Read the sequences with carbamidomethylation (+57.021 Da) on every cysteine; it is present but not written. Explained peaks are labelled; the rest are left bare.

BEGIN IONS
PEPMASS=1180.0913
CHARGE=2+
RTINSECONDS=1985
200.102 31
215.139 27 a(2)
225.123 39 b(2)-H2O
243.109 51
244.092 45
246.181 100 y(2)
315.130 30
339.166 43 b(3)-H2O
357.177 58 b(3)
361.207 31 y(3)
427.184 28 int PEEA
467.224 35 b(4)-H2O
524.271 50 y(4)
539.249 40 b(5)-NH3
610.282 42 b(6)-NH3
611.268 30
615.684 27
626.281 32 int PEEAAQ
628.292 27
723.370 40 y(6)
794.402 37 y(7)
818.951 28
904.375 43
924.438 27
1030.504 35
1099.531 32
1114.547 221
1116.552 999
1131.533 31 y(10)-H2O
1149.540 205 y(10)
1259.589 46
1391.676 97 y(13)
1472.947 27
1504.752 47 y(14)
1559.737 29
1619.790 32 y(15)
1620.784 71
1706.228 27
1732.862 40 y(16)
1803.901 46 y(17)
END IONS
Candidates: {"ELNQAAIDLGGKPEEAAQYDVK": "secure"}
Calculated mass: 2358.1703 Da; Precursor error: -1.0 ppm; Share of listed intensity explained: 38%; Bond coverage: 12 of 21; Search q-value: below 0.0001; From protein: Hypothetical lipoprotein (Fjoh_1407, A5FK33); Protein positions: 109-130; Organism: Flavobacterium johnsoniae; Observed mass: 2358.168 Da; Order not shown by the fragments: E1-N3, Q4-A5, G10-K12, P13-E15, A17-Q18, V21-K22

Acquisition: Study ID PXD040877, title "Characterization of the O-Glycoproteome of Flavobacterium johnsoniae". Species: Flavobacterium johnsoniae UW101. Sample conditions: strain: UW101; extract: SDS-PAGE gel bands, trypsin digest. Proteins were subjected to digestion with trypsin. Mass spectrometer: Orbitrap Fusion Lumos.